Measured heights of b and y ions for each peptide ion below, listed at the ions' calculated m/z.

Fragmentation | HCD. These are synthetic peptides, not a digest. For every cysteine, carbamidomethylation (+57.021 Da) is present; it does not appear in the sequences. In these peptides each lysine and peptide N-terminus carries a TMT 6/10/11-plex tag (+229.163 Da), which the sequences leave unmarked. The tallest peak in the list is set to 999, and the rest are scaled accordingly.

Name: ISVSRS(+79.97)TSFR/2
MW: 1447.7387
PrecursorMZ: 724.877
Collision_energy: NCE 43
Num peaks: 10
175.12 999 y1
322.19 160 y2
343.25 719 b1
386.75 160 b5++
409.22 130 y3
430.29 509 b2
510.27 270 y4
529.35 390 b3
616.39 270 b4
772.49 130 b5

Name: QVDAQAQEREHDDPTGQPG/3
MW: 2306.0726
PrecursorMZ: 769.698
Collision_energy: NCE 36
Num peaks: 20
173.09 759 y2
358.23 80 b1
457.30 40 b2
556.27 20 y6
572.32 220 b3
628.33 30 b9++
643.36 50 b4
692.85 50 b10++
761.38 90 b11++
771.42 50 b5
818.90 290 b12++
842.46 30 b6
868.39 60 y16++
876.41 999 b13++
924.94 30 b14++
970.52 10 b7
975.46 30 b15++
1003.97 140 b16++
1068.00 220 b17++
1099.56 20 b8

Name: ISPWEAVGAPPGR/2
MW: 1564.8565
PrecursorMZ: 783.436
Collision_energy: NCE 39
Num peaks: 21
175.12 300 y1
232.14 30 y2
329.19 140 y3
343.25 999 b1
426.25 799 y4
430.29 739 b2
497.28 100 y5
527.34 20 b3
554.30 250 y6
653.37 130 y7
713.42 120 b4
724.41 380 y8
842.46 240 b5
853.45 110 y9
913.50 190 b6
1012.57 50 b7
1039.53 60 y10
1069.59 140 b8
1136.58 280 y11
1140.63 100 b9
1223.62 240 y12

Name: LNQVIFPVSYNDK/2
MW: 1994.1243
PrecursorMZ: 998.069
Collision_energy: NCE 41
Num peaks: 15
343.25 340 b1
376.28 629 y1
457.30 440 b2
491.30 120 y2
585.36 999 b3
605.35 150 y3
684.42 699 b4
768.41 90 y4
797.51 330 b5
855.44 160 y5
944.58 120 b6
954.51 30 y6
1051.56 190 y7
1198.63 60 y8
1311.71 20 y9

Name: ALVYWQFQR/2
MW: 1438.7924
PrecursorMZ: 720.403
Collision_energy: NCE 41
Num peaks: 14
175.12 539 y1
301.21 819 b1
303.18 110 y2
414.29 889 b2
450.25 120 y3
513.36 999 b3
578.30 90 y4
676.42 849 b4
764.38 120 y5
862.50 150 b5
927.45 180 y6
990.56 120 b6
1026.52 120 y7
1139.60 110 y8

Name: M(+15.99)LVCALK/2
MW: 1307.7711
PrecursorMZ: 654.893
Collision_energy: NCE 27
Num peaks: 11
376.28 859 y1
377.21 639 b1
489.36 300 y2
490.29 380 b2
560.40 290 y3
589.36 779 b3
720.43 999 y4
749.39 90 b4
819.50 450 y5
932.58 440 y6
933.51 250 b6

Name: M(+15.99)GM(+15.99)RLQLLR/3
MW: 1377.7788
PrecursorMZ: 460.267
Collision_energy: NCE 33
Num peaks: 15
175.12 999 y1
265.18 10 y4++
288.20 140 y2
321.72 50 y5++
369.19 80 b4++
377.21 50 b1
399.77 270 y6++
401.29 330 y3
473.29 30 y7++
489.76 110 b6++
501.80 360 y8++
529.35 340 y4
546.30 120 b7++
602.84 80 b8++
642.43 200 y5

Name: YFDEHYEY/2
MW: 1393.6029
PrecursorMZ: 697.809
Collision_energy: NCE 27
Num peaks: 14
182.08 10 y1
311.12 20 y2
393.23 20 b1
461.22 999 b5++
474.19 40 y3
540.30 10 b2
542.75 380 b6++
607.27 749 b7++
611.25 40 y4
655.33 330 b3
740.29 40 y5
784.37 589 b4
921.43 270 b5
1084.49 30 b6

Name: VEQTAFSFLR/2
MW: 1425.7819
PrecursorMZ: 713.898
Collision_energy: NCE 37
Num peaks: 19
175.12 999 y1
288.20 107 y2
329.24 464 b1
335.19 71 y5++
370.71 214 y6++
435.27 71 y3
458.28 357 b2
522.30 107 y4
586.34 250 b3
669.37 143 y5
687.39 357 b4
740.41 250 y6
758.42 642 b5
841.46 250 y7
905.49 392 b6
969.52 428 y8
992.53 428 b7
1098.56 749 y9
1139.59 178 b8

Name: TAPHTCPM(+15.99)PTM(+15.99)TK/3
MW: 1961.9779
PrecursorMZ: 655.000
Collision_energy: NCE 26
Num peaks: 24
318.69 50 b4++
369.21 110 b5++
376.28 30 y1
402.26 50 b2
411.73 230 y5++
449.23 470 b6++
477.32 60 y2
497.75 60 b7++
533.78 999 y7++
571.27 789 b8++
613.79 150 y8++
624.36 70 y3
636.37 200 b4
664.32 60 y9++
670.32 50 b10++
725.41 40 y4
737.41 130 b5
743.84 30 b11++
781.37 30 y11++
822.46 509 y5
897.45 410 b6
969.49 30 y6
1066.55 210 y7
1141.53 50 b8

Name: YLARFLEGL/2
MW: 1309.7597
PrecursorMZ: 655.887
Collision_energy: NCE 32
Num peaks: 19
132.10 100 y1
189.12 170 y2
318.17 60 y3
367.23 200 b4++
393.23 250 b1
431.25 20 y4
440.77 100 b5++
497.31 150 b6++
506.32 160 b2
561.83 999 b7++
577.35 80 b3
590.34 230 b8++
733.46 30 b4
734.42 30 y6
805.46 120 y7
918.54 180 y8
993.61 30 b6
1122.65 20 b7
1179.67 10 b8

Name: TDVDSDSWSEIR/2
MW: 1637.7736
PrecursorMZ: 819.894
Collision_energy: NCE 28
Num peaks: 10
175.12 333 y1
288.20 833 y2
331.22 166 b1
446.24 666 b2
660.34 666 b4
777.39 999 y6
862.40 833 b6
979.45 500 y8
1193.54 166 y10
1351.59 166 b10

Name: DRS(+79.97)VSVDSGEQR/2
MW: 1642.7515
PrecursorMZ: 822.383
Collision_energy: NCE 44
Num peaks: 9
175.12 679 y1
303.18 719 y2
345.20 310 b1
489.24 70 y4
501.30 180 b2
576.27 999 y5
691.30 60 y6
877.40 110 y8
976.47 120 y9

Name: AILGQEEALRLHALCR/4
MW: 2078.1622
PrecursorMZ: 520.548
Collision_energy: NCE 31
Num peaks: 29
175.12 60 y1
301.21 190 b1
328.67 30 y5++
335.15 30 y2
370.55 20 y9+++
413.56 30 y10+++
414.29 989 b2
448.23 80 y3
456.58 30 y11+++
463.26 50 y7++
499.26 20 y12+++
518.27 60 y13+++
519.27 160 y4
519.80 160 y8++
520.97 170 b12+++
527.38 659 b3
555.32 559 y9++
584.40 460 b4
619.84 859 y10++
655.89 50 b10++
684.36 999 y11++
712.46 320 b5
748.39 130 y12++
769.41 160 y6
776.90 240 y13++
780.96 20 b12++
833.45 20 y14++
841.50 70 b6
970.54 10 b7